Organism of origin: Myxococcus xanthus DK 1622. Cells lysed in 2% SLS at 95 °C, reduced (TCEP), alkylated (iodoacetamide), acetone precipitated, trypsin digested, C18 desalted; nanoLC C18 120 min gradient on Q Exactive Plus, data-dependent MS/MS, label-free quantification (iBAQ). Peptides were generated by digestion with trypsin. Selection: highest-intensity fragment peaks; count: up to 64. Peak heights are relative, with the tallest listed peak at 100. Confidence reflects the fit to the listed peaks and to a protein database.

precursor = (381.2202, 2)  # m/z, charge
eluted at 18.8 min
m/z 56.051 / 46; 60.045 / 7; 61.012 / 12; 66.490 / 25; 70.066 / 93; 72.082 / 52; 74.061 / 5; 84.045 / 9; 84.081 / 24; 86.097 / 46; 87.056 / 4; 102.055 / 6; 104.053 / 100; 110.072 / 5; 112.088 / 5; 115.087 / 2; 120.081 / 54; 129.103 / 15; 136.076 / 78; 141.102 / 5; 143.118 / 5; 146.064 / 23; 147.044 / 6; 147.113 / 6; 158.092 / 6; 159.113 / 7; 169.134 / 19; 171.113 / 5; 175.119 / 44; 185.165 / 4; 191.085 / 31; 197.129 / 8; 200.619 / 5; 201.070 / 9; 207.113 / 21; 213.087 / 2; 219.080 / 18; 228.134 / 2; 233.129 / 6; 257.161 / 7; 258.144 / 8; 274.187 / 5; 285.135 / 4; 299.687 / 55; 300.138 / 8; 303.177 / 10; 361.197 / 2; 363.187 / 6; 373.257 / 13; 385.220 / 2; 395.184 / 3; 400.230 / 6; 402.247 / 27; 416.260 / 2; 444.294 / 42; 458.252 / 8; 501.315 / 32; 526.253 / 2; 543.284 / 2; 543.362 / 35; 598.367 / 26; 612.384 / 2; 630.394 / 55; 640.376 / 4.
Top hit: MSVAVVR (near certain, 99%)
Formula: C32H60N10O9S | Calculated mass: 760.4265 Da | Precursor mass error: -0.9 ppm | Backbone bonds with an ion: 6 of 6 | Source protein: Lipoprotein (MXAN_1162, Q1DD51) | Species: Myxococcus xanthus | Residues whose order the peaks leave open: none
Ion assignments: 175.119 y(1) | 274.187 y(2) | 373.257 y(3) | 444.294 y(4) | 543.362 y(5) | 630.394 y(6) | 219.080 b(2) | 158.092 y(1)-NH3 | 257.161 y(2)-NH3 | 612.384 y(6)-H2O | 201.070 b(2)-H2O | 300.138 b(3)-H2O | 191.085 a(2) | 258.144 SVA internal | 60.045 imm S | 72.082 imm V | 104.053 imm M | 112.088 imm R-NH3